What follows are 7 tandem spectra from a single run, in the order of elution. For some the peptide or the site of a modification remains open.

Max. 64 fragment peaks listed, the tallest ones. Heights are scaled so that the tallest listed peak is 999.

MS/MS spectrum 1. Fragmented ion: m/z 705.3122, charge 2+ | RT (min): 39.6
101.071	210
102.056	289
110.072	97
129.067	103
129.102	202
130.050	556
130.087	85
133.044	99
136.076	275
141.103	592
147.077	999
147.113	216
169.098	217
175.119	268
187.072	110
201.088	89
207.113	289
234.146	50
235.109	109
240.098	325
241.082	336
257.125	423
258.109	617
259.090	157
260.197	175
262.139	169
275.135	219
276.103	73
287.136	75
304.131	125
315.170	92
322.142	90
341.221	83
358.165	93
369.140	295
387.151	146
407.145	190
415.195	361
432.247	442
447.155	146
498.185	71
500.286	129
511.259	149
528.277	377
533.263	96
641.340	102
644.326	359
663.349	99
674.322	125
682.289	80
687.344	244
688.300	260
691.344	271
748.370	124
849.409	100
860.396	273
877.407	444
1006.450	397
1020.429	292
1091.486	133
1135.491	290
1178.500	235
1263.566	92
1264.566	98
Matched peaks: 147.08: y1+ | 258.11: y2-NH3+ | 130.05: y1-NH3+ | 877.41: b7+ | 257.13: y2-H2O+ | 1006.45: b8+ | 528.28: b4+ | 415.20: b3+ | 1135.49: b9+ | 102.06: imm. E | 136.08: imm. Y | 691.34: b5+ | 275.14: y2+ | 101.07: imm. Q | 511.26: b4-NH3+ | 387.15: y3-NH3+ | 500.29: a4+ | 674.32: b5-NH3+ | 748.37: b6+ | 129.07: y1-H2O+ | 849.41: a7+ | 663.35: a5+ | 1264.57: b10+ M+1 | 1263.57: b10+
Peptide: K[Carbamidomethyl]NDIYGEEEQQ (uncertain, 45%); [Carbamidomethyl]-KNDIYGEEEQQ (outside chance, 15%); KND[Carbamidomethyl]IYGEEEQQ (outside chance, 10%)
Observed mass: 1408.610 Da

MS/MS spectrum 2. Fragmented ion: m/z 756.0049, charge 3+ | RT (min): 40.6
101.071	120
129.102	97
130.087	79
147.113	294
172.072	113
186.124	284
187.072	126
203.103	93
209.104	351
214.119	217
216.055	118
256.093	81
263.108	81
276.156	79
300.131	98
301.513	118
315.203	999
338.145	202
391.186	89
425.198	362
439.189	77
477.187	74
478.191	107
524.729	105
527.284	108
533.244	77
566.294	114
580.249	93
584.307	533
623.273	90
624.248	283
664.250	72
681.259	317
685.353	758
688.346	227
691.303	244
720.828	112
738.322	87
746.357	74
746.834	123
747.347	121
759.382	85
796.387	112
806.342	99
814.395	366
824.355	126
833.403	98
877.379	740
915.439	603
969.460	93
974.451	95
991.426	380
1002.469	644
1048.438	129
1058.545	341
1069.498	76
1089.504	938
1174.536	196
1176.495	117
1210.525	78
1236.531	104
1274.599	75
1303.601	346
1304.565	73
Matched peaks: 315.20: y3+ | 1089.50: y11+ | 685.35: y7+ | 877.38: b9+ | 1002.47: y10+ | 915.44: y9+ | 584.31: y6+ | 991.43: b10+ | 814.40: y8+ | 681.26: b7+ | 147.11: y1+ | 186.12: internal VN-CO | 624.25: b6+ | 214.12: internal VN | 1048.44: b11+ | 187.07: b2+ | 101.07: imm. Q | 1176.50: b12+ | 566.29: y6-H2O+ | 172.07: internal NG | 796.39: y8-H2O+ | 527.28: y5+ | 524.73: b11++ | 300.13: internal NGQ | 129.10: y1-H2O+ | 580.25: b12-NH3++ | 623.27: b13-H2O++ | 130.09: y1-NH3+ | 439.19: b9++ | 1274.60: y13+
Peptide: AN[Deamidated]GEHNGPVNGQSSTETGPDPAK picked at isotope +1 (probable, 90%)
PTMs: deamidation on N2
Elemental formula: C91H141N29O39
Observed mass: 2264.993 Da (M+1 peak)

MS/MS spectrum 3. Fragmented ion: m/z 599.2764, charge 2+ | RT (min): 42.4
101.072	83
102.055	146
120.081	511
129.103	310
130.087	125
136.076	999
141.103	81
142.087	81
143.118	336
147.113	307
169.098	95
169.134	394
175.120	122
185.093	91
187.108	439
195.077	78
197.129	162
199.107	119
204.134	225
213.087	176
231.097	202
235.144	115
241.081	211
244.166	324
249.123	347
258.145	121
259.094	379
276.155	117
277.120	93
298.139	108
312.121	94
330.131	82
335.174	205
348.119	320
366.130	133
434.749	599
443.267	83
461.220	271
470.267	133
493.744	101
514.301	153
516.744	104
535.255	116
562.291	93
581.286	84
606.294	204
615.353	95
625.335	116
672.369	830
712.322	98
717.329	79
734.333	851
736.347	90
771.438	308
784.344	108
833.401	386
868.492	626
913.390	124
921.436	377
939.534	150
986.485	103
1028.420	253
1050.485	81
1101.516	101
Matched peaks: 734.33: b6+ | 120.08: imm. F | 187.11: y2-NH3+ | 921.44: y8+ | 249.12: a2+ | 129.10: y1-H2O+ | 147.11: y1+ | 461.22: y8++ | 204.13: y2+ | 335.17: y3+ | 606.29: y6+ | 102.06: imm. E | 130.09: y1-NH3+ | 535.26: y5+ | 516.74: y9-H2O++ | 277.12: b2+ | 1050.49: y9+ | 717.33: y7-H2O+
Peptide: FEK[Carboxymethyl]EAAEMGK (favoured, 75%)
Observed mass: 1196.538 Da

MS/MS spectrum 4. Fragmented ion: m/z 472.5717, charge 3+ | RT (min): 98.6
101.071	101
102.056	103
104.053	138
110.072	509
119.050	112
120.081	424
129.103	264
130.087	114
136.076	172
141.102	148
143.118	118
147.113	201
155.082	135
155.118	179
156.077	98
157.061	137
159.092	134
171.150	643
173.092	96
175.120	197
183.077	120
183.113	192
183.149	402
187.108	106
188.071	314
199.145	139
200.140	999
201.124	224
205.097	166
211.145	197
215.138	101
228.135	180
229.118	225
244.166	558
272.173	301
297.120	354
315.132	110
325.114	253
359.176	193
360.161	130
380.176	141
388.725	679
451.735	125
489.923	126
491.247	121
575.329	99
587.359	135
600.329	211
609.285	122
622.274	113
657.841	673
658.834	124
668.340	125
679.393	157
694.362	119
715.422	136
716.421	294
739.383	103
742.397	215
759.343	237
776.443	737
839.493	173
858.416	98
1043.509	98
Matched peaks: 171.15: a2+ | 110.07: imm. H | 759.34: y6+ | 380.18: y6++ | 199.15: b2+ | 104.05: imm. M | 609.29: y10++ | 491.25: y4+ | 622.27: y5+ | 102.06: imm. E | 858.42: y7+
Peptide: VVDLMVHMASK[Carbamidomethyl]E (outside chance, 30%); VVDLMVHMASKE[Carbamidomethyl] (outside chance, 5%)
Observed mass: 1414.693 Da

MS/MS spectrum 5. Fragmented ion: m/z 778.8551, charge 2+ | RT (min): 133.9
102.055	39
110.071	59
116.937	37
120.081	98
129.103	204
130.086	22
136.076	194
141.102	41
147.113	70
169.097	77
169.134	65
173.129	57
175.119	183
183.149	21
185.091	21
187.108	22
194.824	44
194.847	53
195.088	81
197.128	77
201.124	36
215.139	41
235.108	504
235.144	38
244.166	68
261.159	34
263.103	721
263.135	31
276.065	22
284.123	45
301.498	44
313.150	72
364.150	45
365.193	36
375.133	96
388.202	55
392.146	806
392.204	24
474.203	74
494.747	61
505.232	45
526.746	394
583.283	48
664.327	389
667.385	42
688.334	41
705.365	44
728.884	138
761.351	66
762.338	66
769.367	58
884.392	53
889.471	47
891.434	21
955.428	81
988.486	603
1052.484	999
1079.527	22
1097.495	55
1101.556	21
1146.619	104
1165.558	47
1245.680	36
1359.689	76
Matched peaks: 1052.48: y9+ | 392.15: b3+ | 263.10: b2+ | 988.49: y9-CH4SO+ | 235.11: a2+ | 526.75: y9++ | 175.12: y1+ | 120.08: imm. F | 955.43: y8+ | 169.10: internal PA | 494.75: y9-CH4SO++ | 769.37: y6+ | 884.39: y7+ | 583.28: y10++ | 1165.56: y10+ | 284.12: internal PAD | 364.15: a3+ | 505.23: b4+ | 705.37: y6-CH4SO+ | 141.10: internal PA-CO | 102.06: imm. E | 365.19: y2+ | 891.43: y8-CH4SO+
Peptide: DFEIPADM[Oxidation]TGVW[Trp->Kynurenin]R (probable, 90%)
PTMs: oxidation on M8 and oxidation to kynurenine on W12
Elemental formula: C68H101N17O23S
Observed mass: 1555.696 Da

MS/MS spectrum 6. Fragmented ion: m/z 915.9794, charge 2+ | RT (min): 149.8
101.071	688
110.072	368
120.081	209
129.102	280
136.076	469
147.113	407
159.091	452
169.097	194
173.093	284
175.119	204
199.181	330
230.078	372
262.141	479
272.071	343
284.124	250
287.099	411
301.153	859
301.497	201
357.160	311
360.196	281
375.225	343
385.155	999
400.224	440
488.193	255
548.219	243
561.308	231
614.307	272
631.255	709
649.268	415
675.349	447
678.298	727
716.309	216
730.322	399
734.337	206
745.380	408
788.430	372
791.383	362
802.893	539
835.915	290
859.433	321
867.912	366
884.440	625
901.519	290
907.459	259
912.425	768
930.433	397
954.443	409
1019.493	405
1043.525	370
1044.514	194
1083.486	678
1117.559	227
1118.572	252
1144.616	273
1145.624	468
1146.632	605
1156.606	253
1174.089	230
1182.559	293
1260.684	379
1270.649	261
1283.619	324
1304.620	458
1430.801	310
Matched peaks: 912.43: b7-H2O+ | 802.89: y12++ | 262.14: y2+ | 1304.62: y10+ | 159.09: imm. W | 675.35: y5+ | 745.38: y11++ | 147.11: y1+ | 930.43: b7+ | 788.43: y6+ | 1043.53: b8+ | 375.23: y3+ | 199.18: a2+ | 859.43: y13++ | 901.52: y7+ | 129.10: y1-H2O+ | 1144.62: y9+ | 1270.65: b10+ | 907.46: parent-NH3++ | 1156.61: b9+ | 561.31: y4+
Peptide: ILDK[Carbamidomethyl]C[Carbamidomethyl]NEIINWLDK (uncertain, 40%)
Observed mass: 1829.944 Da

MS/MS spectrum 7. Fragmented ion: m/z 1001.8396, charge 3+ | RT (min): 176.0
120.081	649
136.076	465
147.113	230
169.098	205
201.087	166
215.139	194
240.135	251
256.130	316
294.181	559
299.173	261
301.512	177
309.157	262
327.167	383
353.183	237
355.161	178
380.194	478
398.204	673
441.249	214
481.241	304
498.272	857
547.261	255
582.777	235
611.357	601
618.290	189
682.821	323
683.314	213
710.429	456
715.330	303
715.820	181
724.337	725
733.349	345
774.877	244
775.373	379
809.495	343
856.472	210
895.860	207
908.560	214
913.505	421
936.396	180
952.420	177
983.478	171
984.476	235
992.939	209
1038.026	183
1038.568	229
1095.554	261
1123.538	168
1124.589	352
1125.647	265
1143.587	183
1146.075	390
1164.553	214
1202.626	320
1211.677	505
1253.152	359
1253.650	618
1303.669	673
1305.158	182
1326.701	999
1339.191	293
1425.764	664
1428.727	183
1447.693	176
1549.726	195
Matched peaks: 1326.70: y12+ | 498.27: y4+ | 398.20: b5+ | 1303.67: y25++ | 1425.76: y13+ | 120.08: imm. F | 1253.65: y24++ M+1 | 611.36: y5+ | 294.18: y2+ | 1211.68: y11+ | 380.19: b5-H2O+ | 710.43: y6+ | 1146.08: y22++ | 327.17: b4+ | 1253.15: y24++ | 809.50: y7+ | 1202.63: y23++ | 256.13: b3+ | 481.24: b6-H2O+ | 1339.19: y26++ | 309.16: b4-H2O+ | 299.17: a4+ | 1095.55: y21++ | 240.14: internal PAA | 147.11: y1+ | 908.56: y8+ | 1164.55: b13+ | 441.25: y3+ | 169.10: internal PA | 215.14: internal TL | 201.09: internal AE
Peptide: TGPAATTLTDAAAAETLVDSSEVVVIGFFK and a sodium ion in place of a proton (+21.982 Da), position not fixed by the fragments (probable, 90%)
Observed mass: 3002.497 Da

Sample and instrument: A survey of the proteomes of about 100 taxonomically diverse organisms from all kingdoms of life (bacteria, archaea, protists, fungi, plants, animals), measured with one standardized workflow using a microstructured chromatography column. Eukaryotic digests were split into 8 high-pH reversed-phase fractions, while prokaryotes were measured as single runs. The data are used to compare proteome composition across species and to train peptide property prediction. The sample: organism: Gallus gallus; fraction: high-pH fraction 7. Protein digestion was performed with trypsin. Tandem mass spectra were obtained on Q Exactive by means of HCD fragmentation.